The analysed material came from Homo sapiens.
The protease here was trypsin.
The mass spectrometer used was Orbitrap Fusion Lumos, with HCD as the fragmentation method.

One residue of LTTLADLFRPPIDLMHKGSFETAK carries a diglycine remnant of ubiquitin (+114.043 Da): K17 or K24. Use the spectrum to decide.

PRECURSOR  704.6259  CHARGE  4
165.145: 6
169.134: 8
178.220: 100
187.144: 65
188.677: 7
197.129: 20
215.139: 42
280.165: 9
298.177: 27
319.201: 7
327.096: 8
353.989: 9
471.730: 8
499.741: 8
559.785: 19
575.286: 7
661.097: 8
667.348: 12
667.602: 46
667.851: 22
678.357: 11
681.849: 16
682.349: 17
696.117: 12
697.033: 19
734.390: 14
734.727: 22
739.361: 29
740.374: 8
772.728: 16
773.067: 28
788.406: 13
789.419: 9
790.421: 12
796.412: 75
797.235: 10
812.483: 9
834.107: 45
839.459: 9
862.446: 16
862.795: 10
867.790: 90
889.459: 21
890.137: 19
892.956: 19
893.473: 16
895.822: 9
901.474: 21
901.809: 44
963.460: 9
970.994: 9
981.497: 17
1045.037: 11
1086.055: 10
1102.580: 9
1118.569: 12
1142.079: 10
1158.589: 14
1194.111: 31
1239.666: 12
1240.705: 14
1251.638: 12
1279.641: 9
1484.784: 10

What is seen for y3 at 319.201 and y6 at 682.349 fits K17 and does not fit K24. The modified residue is K17: LTTLADLFRPPIDLMHK[GG]GSFETAK.

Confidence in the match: highly likely
Could also be: LTTLADLFRPPIDLMHKGSFETAK[GG], less likely
Ion assignments (top candidate): 187.14 = a2 | 197.13 = b2-H2O | 215.14 = b2 | 298.18 = b3-H2O | 319.20 = y3 | 559.79 = y9 2+ | 667.35 = internal PPIDLM | 681.85 = y11 2+ | 682.35 = y6 | 734.39 = y18 3+ | 734.73 = y18 3+ M+1 | 739.36 = y7 | 772.73 = y19 3+ | 773.07 = y19 3+ M+1 | 796.41 = y20 3+ | 834.11 = y21 3+ | 867.79 = y22 3+ | 892.96 = y15 2+ | 901.47 = y23 3+ | 901.81 = y23 3+ M+1 | 970.99 = y16 2+ | 981.50 = y8 | 1102.58 = b19-NH3 2+ | 1118.57 = y9 | 1158.59 = y19 2+ | 1194.11 = y20 2+